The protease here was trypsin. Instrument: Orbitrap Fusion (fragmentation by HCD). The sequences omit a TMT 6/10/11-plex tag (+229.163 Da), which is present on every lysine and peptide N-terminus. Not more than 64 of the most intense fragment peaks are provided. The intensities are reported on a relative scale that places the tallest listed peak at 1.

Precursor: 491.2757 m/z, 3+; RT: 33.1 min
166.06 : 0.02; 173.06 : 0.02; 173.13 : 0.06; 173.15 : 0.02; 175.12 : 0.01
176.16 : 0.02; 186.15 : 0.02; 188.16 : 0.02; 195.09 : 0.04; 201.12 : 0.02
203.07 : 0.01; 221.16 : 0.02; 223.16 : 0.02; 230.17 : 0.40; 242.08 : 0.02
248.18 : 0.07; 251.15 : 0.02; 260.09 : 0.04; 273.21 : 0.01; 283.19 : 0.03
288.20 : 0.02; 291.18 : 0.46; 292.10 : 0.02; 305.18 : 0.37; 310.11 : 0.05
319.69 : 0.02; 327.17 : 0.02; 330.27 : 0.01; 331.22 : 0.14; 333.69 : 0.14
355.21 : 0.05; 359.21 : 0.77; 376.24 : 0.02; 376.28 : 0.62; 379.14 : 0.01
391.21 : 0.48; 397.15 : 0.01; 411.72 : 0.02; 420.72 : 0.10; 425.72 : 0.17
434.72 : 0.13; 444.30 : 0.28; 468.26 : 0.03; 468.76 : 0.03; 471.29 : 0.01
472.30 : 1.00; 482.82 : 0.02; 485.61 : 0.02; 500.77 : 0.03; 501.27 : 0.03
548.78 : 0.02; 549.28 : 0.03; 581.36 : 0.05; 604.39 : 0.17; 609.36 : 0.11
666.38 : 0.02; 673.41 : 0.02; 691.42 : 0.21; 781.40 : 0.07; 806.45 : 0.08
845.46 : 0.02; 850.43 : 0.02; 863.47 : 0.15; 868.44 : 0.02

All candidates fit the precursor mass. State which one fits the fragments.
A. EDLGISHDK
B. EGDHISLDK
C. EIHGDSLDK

C.

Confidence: secure
Assigned peaks: y1 = 376.28; y3 = 604.39; y4 = 691.42; y5 = 806.45; y6 = 863.47; y7++ = 500.77; b1 = 359.21; b2 = 472.30; b3 = 609.36; b3++ = 305.18; b4 = 666.38; b4++ = 333.69; b5 = 781.40; b5++ = 391.21; b6 = 868.44; b6++ = 434.72; b8++ = 548.78; y4-H2O = 673.41; y6-H2O = 845.46; b6-H2O = 850.43; b6-H2O++ = 425.72; a1 = 331.22; a2 = 444.30; a3 = 581.36; int GD = 173.06; int SL-CO = 173.13; int HG = 195.09; int SL = 201.12; int DS = 203.07; int IH-CO = 223.16; int GDS-H2O = 242.08; int IH = 251.15; int GDS = 260.09; int HGD = 310.11; int HGDS = 397.15; whole tag = 230.17; y7++ 13C = 501.27